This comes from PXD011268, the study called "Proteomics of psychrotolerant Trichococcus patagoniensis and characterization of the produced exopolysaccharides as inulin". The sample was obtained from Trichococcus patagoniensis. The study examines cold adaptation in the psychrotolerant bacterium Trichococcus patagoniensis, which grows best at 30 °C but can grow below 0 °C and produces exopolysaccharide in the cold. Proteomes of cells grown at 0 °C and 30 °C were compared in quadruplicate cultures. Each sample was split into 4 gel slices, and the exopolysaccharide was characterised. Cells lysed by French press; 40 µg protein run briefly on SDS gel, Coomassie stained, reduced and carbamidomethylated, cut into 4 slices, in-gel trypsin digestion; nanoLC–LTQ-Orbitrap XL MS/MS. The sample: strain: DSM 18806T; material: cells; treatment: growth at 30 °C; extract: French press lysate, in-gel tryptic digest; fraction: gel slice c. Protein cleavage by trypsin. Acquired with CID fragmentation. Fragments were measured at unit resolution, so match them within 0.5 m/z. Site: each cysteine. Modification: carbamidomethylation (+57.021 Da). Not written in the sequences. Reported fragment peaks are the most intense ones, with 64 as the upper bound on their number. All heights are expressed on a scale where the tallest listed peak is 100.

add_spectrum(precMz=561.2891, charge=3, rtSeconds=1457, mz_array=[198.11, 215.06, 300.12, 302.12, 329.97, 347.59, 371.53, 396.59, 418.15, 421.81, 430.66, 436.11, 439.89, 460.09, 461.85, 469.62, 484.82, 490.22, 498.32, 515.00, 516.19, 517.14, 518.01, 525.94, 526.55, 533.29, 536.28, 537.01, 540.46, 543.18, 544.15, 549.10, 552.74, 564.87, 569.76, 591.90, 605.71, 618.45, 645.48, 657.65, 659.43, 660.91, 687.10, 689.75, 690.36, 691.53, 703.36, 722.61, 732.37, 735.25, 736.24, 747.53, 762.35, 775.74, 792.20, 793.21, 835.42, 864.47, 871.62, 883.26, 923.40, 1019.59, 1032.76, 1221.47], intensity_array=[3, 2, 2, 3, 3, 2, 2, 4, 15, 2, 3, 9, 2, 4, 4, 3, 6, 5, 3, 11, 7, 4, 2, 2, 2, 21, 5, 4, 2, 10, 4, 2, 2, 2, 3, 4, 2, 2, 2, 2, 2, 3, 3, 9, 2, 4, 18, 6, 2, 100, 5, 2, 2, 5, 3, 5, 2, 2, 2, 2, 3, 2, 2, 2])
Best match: LVSM[+15.9949]TDM[+15.9949]LNKALEGK
Estimated confidence: 98%
Runners-up: n/a
Modifications: oxidation on M4 and oxidation on M7
Molecular formula: C70H124N18O25S2
Monoisotopic mass: 1680.8426 Da
Bonds covered: 5 of 14
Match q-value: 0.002
Taxon: Trichococcus patagoniensis
Precursor neutral mass: 1680.845 Da
Explained peaks: {"618.45": "y11²⁺", "645.48": "y6", "735.25": "y13²⁺", "923.40": "b8", "1019.59": "y9"}